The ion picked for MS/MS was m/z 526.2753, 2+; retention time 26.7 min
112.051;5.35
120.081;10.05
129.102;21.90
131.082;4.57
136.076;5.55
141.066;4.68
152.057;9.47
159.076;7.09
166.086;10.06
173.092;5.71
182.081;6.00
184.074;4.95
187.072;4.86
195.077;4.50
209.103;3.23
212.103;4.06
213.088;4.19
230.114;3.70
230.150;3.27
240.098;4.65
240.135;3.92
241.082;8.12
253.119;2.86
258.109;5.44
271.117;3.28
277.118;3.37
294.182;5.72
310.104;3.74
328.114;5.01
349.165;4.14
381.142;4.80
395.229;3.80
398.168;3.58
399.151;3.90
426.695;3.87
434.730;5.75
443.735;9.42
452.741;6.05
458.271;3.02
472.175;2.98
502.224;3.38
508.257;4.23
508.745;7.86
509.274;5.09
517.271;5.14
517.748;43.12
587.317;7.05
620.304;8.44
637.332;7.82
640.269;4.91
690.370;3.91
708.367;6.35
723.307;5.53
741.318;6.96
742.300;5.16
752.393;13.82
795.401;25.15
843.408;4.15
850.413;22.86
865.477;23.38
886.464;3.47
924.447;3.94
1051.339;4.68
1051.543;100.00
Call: GEISKNKEF (highly likely)
Modifications: none
Elemental formula: C46H74N12O16
Calculated mass: 1050.5346 Da
Precursor error: +1.4 ppm
Bond coverage: 3 of 8
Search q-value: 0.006
Taxon: Homo sapiens
Observed mass: 1050.536 Da
Explained peaks:
112.051;5.35 [unassigned]
120.081;10.05 [Imm-F]
129.102;21.90 [unassigned]
131.082;4.57 [unassigned]
136.076;5.55 [unassigned]
141.066;4.68 [unassigned]
152.057;9.47 [unassigned]
159.076;7.09 [a2]
166.086;10.06 [y1]
173.092;5.71 [unassigned]
182.081;6.00 [unassigned]
184.074;4.95 [unassigned]
187.072;4.86 [b2]
195.077;4.50 [unassigned]
209.103;3.23 [unassigned]
212.103;4.06 [unassigned]
213.088;4.19 [unassigned]
230.114;3.70 [unassigned]
230.150;3.27 [unassigned]
240.098;4.65 [unassigned]
240.135;3.92 [unassigned]
241.082;8.12 [unassigned]
253.119;2.86 [unassigned]
258.109;5.44 [unassigned]
271.117;3.28 [unassigned]
277.118;3.37 [y2-H2O]
294.182;5.72 [unassigned]
310.104;3.74 [unassigned]
328.114;5.01 [unassigned]
349.165;4.14 [unassigned]
381.142;4.80 [unassigned]
395.229;3.80 [unassigned]
398.168;3.58 [unassigned]
399.151;3.90 [unassigned]
426.695;3.87 [unassigned]
434.730;5.75 [b8-H2O++]
443.735;9.42 [b8++]
452.741;6.05 [unassigned]
458.271;3.02 [unassigned]
472.175;2.98 [unassigned]
502.224;3.38 [unassigned]
508.257;4.23 [unassigned]
508.745;7.86 [unassigned]
509.274;5.09 [unassigned]
517.271;5.14 [precursor-H2O++]
517.748;43.12 [unassigned]
587.317;7.05 [unassigned]
620.304;8.44 [unassigned]
637.332;7.82 [unassigned]
640.269;4.91 [unassigned]
690.370;3.91 [unassigned]
708.367;6.35 [unassigned]
723.307;5.53 [unassigned]
741.318;6.96 [unassigned]
742.300;5.16 [unassigned]
752.393;13.82 [y6]
795.401;25.15 [unassigned]
843.408;4.15 [unassigned]
850.413;22.86 [unassigned]
865.477;23.38 [y7]
886.464;3.47 [b8]
924.447;3.94 [unassigned]
1051.339;4.68 [unassigned]
1051.543;100.00 [precursor]
Apparently also in the isolation window: QESAQNTKF, charge 2, m/z 526.75; its peaks: 258.109 b2, 294.182 y2, 395.229 y3, 509.274 y4, 637.332 y5, 708.367 y6, 795.401 y7, 924.447 y8

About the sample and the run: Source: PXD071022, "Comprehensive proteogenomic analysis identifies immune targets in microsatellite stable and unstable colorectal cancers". Sample: Homo sapiens. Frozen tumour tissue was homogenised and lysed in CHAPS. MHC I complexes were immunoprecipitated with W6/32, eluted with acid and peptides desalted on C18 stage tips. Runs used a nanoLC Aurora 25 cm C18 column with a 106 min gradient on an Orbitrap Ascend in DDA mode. Recorded for this sample: material: primary tumor tissue (sigmoid colon); clinical group: colon adenocarcinoma; extract: HLA class I peptides (W6/32 immunoprecipitation). Proteolytic digestion was not part of the sample preparation. The instrument in this experiment was Orbitrap Ascend.